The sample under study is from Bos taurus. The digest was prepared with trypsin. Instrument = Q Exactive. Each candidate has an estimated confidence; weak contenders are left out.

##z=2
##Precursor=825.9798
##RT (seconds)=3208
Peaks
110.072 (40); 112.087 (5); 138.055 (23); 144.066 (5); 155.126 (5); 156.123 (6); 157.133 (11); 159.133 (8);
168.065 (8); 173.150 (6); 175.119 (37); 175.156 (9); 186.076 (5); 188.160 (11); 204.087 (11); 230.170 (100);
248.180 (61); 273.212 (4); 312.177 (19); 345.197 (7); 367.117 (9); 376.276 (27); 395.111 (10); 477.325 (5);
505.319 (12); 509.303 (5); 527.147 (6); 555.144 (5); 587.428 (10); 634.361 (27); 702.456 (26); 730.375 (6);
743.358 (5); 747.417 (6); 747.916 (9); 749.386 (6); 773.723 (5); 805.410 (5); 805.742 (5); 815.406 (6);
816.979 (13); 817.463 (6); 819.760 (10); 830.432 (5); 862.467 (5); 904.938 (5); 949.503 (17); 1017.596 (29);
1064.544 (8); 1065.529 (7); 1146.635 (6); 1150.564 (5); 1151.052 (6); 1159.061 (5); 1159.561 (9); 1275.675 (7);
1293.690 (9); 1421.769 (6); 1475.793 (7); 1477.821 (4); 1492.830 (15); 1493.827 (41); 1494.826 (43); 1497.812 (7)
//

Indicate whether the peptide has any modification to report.
Reportable modification: yes; a TMT 6/10/11-plex tag on the N-terminus, a TMT 6/10/11-plex tag on K1 and a TMT 6/10/11-plex tag on K8.

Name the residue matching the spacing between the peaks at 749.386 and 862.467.
Taking the difference yields 113.081, in agreement with leucine or isoleucine (L/I), residue mass 113.084.

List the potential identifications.
(+229.16)-K(+229.16)DSLDEEK(+229.16)
Posterior probability: 0.99
Also possible: none found

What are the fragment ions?
376.276 -> y1, 505.319 -> y2, 634.361 -> y3, 749.386 -> y4, 862.467 -> y5, 949.503 -> y6, 587.428 -> b1, 702.456 -> b2, 1017.596 -> b5, 509.303 -> b5^2, 1146.635 -> b6, 1275.675 -> b7, 816.979 -> p-H2O^2, 817.463 -> p-NH3^2, 230.170 -> tag ion